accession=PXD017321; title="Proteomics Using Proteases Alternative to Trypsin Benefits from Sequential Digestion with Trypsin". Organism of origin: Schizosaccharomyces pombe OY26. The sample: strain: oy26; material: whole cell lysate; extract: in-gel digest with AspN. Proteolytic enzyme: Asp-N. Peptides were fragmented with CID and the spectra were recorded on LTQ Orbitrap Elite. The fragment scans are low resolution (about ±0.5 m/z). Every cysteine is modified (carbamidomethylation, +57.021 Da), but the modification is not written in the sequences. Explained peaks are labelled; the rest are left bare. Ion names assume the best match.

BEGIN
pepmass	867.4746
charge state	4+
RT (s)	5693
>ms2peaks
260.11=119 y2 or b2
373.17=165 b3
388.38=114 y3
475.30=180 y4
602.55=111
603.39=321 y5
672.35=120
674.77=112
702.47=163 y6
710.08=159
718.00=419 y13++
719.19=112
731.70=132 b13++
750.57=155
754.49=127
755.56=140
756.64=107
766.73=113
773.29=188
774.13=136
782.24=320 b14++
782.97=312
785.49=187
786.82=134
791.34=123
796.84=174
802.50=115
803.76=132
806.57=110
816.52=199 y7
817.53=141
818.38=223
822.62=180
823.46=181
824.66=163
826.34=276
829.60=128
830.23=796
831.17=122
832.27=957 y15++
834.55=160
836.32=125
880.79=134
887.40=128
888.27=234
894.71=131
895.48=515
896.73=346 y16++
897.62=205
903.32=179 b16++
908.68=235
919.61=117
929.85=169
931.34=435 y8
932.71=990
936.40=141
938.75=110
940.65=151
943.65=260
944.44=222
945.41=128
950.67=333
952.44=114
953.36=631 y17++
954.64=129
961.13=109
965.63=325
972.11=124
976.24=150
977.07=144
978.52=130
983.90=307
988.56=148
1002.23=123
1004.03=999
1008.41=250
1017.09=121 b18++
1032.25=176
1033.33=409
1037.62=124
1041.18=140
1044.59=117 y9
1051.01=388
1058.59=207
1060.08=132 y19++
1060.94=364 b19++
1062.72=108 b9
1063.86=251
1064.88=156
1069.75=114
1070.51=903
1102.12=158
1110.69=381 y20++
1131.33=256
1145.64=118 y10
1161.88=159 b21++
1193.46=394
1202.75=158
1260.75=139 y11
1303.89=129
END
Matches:
#1 MQIFVKTLTGKTITLEVESSDTIDNVKSKIQ (confident)
Modifications: none
Molecular formula: C152H260N38O51S
Monoisotopic mass: 3465.8640 Da
Error: +1.5 ppm
Explained intensity: 28%
Cleavages seen: 19 of 30
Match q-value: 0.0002
Measured neutral mass: 3465.869 Da
Residues whose order the peaks leave open: M1-I3, F4-T9, G10-K11, V17-E18, K29-Q31